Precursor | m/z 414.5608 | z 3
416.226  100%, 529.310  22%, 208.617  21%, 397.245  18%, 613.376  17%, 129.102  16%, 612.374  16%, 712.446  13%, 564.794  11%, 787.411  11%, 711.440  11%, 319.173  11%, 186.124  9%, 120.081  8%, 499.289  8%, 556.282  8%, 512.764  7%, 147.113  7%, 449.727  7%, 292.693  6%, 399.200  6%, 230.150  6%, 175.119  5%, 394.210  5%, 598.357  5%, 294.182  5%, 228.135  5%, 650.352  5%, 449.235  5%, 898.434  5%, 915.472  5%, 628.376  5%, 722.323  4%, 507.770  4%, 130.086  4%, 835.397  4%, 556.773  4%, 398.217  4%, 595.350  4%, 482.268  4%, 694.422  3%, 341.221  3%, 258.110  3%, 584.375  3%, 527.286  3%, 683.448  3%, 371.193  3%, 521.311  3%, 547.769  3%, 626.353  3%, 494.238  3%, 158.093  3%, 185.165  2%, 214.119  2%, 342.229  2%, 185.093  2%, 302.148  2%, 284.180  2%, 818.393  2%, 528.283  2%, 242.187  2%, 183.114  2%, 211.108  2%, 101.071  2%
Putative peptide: INVQHENIFK (0.99)
Modifications: none
Chemical formula: C56H88N16O16
Calculated monoisotopic mass: 1240.6564 Da
Error: +3.3 ppm
Explained intensity: 25%
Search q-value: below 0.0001
Species: Methanococcus maripaludis
Observed mass: 1240.661 Da
Order not fixed by the main ion series: N7-I8
Peak labels: 101.071: Q immonium; 120.081: F immonium; 129.102: y1-H2O+; 130.086: y1-NH3+; 147.113: y1+; 211.108: b2-NH3+; 228.135: b2+; 294.182: y2+; 394.210: y6++; 449.235: y7-H2O++; 449.727: y7-NH3++; 494.238: int(VQHE); 507.770: y8++; 521.311: y4+; 556.282: y9-NH3++; 564.794: y9++; 650.352: y5+; 787.411: y6+; 898.434: y7-NH3+; 915.472: y7+
Looks chimeric with: LKEQIVLPSGR [z=3] - 175.119: y1+; 242.187: b2+; 319.173: y3+; 416.226: y4+; 499.289: b4+; 529.310: y5+; 612.374: b5+; 628.376: y6+; 711.440: b6+

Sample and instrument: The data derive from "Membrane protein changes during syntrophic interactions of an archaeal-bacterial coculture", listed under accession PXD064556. The study's record names Nitratidesulfovibrio vulgaris str. Hildenborough and Methanococcus maripaludis S2. Experimental condition: treatment: monoculture; material: whole cells; medium: CCMA medium, anaerobic, 37 °C; time: stationary phase. Digestion: trypsin. The instrument was Orbitrap Exploris 480, and the fragmentation method was HCD.